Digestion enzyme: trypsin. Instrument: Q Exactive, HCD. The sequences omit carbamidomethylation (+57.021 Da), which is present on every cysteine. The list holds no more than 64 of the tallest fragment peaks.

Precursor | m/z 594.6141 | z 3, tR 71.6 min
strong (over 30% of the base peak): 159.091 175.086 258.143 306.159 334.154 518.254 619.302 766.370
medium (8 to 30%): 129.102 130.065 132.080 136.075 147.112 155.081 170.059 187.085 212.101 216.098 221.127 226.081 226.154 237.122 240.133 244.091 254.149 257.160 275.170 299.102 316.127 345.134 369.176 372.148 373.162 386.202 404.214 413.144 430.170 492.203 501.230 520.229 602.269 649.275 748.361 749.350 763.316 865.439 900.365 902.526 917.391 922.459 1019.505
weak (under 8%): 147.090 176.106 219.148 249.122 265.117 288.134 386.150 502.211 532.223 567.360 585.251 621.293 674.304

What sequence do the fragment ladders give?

Given a precursor m/z of 594.6141 and a charge of 3+, the neutral mass equals 1780.820 Da.

The y ions, taken from the C-terminus, build up from water plus a proton (19.018):
y1 147.112: +128.094 = K
y2 275.170: +128.058 = Q
y3 404.214: +129.044 = E
y4 518.254: +114.040 = N
y5 619.302: +101.048 = T
y6 766.370: +147.068 = F
y7 865.439: +99.069 = V
y8 922.459: +57.020 = G
y9 1019.505: +97.046 = P
Beyond the last y ion, up to the whole peptide (MH+): 762.32 = an unresolved gap

Beginning at a proton (1.007), read the b ions from the N-terminus:
b2 334.154: +333.147 = possibly F + W (order not shown)
b3 520.229: +186.075 = W
b4 649.275: +129.046 = E
b5 763.316: +114.041 = N
b7 917.391: +154.075 = possibly G + P (order not shown)

Putting the steps together: [gap 333.147]WENPGVFTNEQK. This is not a full sequence.

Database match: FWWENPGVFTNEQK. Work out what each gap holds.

333.147: FW, 333.148 by calculation
Its calculated mass is 1780.821 Da, and the precursor gives 1780.820.

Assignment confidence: near certain
Fragment assignments: 766.370 -> y6; 619.302 -> y5; 159.091 -> W immonium; 334.154 -> b2; 306.159 -> a2; 518.254 -> y4; 258.143 -> y2-NH3; 763.316 -> b5; 430.170 -> internal-WEN; 865.439 -> y7; 275.170 -> y2; 922.459 -> y8; 316.127 -> internal-WE; 386.202 -> y3-H2O; 155.081 -> internal-PG; 257.160 -> y2-H2O; 216.098 -> internal-TN; 254.149 -> internal-PGV; 1019.505 -> y9; 520.229 -> b3; 129.102 -> y1-H2O; 244.091 -> internal-EN; 501.230 -> y4-NH3; 492.203 -> internal-FTNE; 749.350 -> y6-NH3; 748.361 -> y6-H2O; 649.275 -> b4; 221.127 -> internal-FT-CO; 404.214 -> y3; 373.162 -> internal-WW; 147.112 -> y1; 917.391 -> b7; 372.148 -> internal-NEQ; 212.101 -> internal-NP; 226.081 -> internal-EN-H2O; 900.365 -> b7-NH3; 249.122 -> internal-FT; 288.134 -> internal-WE-CO